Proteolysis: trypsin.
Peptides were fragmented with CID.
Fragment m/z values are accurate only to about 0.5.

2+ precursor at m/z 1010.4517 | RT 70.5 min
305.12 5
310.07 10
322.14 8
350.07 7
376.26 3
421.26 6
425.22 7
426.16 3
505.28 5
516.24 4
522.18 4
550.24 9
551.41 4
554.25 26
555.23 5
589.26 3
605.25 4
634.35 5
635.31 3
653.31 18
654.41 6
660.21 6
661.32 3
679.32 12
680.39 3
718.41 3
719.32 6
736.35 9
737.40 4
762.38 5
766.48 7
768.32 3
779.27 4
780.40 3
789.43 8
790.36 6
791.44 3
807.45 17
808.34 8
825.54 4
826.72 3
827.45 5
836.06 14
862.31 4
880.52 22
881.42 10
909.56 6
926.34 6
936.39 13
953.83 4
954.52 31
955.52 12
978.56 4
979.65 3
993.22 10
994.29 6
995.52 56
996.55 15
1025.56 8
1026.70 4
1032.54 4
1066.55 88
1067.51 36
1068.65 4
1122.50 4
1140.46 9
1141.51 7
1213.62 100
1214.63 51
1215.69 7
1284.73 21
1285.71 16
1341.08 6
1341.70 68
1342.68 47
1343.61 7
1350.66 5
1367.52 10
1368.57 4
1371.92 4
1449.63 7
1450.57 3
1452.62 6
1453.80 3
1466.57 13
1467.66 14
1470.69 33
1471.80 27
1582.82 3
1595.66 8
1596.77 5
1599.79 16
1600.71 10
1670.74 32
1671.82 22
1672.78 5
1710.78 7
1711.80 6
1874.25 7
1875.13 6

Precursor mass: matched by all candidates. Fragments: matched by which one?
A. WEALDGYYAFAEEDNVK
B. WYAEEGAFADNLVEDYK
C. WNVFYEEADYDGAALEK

Choose B, WYAEEGAFADNLVEDYK.

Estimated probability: 99%
Ion assignments: 310.07 = y2 | 322.14 = a2 | 350.07 = b2 | 421.26 = b3 | 425.22 = y3 | 550.24 = b4 | 551.41 = b4 M+1 | 554.25 = y4 | 555.23 = y4 M+1 | 653.31 = y5 | 654.41 = y5 M+1 | 679.32 = b5 | 680.39 = b5 M+1 | 718.41 = b6-H2O | 719.32 = b6-NH3 | 736.35 = b6 | 737.40 = b6 M+1 | 766.48 = y6 | 789.43 = b7-H2O | 807.45 = b7 | 808.34 = b7 M+1 | 836.06 = y15++ | 880.52 = y7 | 881.42 = y7 M+1 | 936.39 = b8-H2O | 954.52 = b8 | 955.52 = b8 M+1 | 978.56 = y8-NH3 | 995.52 = y8 | 996.55 = y8 M+1 | 1025.56 = b9 | 1026.70 = b9 M+1 | 1066.55 = y9 | 1067.51 = y9 M+1 | 1122.50 = b10-H2O | 1140.46 = b10 | 1141.51 = b10 M+1 | 1213.62 = y10 | 1214.63 = y10 M+1 | 1284.73 = y11 | 1285.71 = y11 M+1 | 1341.70 = y12 | 1342.68 = y12 M+1 | 1350.66 = b12-NH3 | 1367.52 = b12 | 1368.57 = b12 M+1 | 1449.63 = b13-NH3 | 1450.57 = b13-NH3 M+1 | 1452.62 = y13-H2O | 1453.80 = y13-H2O M+1 | 1466.57 = b13 | 1467.66 = b13 M+1 | 1470.69 = y13 | 1471.80 = y13 M+1 | 1582.82 = y14-NH3 | 1595.66 = b14 | 1596.77 = b14 M+1 | 1599.79 = y14 | 1600.71 = y14 M+1 | 1670.74 = y15 | 1671.82 = y15 M+1 | 1710.78 = b15 | 1711.80 = b15 M+1